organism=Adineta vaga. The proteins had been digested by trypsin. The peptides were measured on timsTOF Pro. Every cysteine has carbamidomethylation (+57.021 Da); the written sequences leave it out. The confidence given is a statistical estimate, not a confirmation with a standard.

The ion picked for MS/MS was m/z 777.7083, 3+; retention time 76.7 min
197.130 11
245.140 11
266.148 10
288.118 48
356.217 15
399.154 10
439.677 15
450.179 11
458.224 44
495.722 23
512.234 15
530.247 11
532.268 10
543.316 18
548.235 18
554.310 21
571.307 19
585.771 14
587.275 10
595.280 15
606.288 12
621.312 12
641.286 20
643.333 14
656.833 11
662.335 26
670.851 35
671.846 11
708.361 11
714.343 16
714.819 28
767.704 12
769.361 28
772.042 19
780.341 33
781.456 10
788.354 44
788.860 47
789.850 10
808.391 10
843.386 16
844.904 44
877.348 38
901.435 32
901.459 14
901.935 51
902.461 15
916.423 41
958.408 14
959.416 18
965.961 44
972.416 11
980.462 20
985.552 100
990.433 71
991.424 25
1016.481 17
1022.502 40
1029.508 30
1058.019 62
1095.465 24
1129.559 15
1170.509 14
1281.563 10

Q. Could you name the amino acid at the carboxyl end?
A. Arginine, R.

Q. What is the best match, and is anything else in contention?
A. SEALELLFFSVHDECHEIR
Chance of being right: 0.99

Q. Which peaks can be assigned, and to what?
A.
288.12  b3
356.22  LEL internal
512.23  b5-H2O
530.25  b5
548.24  y8^2
554.31  y4
641.29  y10^2
643.33  b6
714.34  y5
714.82  y11^2
772.04  prec-NH3^3
788.35  y12^2
788.86  y12^2 iso1
843.39  y6
844.90  y13^2
901.44  y14^2
901.94  y14^2 iso1
958.41  y7
965.96  y15^2
1022.50  y16^2
1058.02  y17^2
1095.47  y8
1281.56  y10
Looks chimeric with: LTDQLPLIIVCDR (2+), giving y3 450.18, b4 458.22, b5 571.31, y8 985.55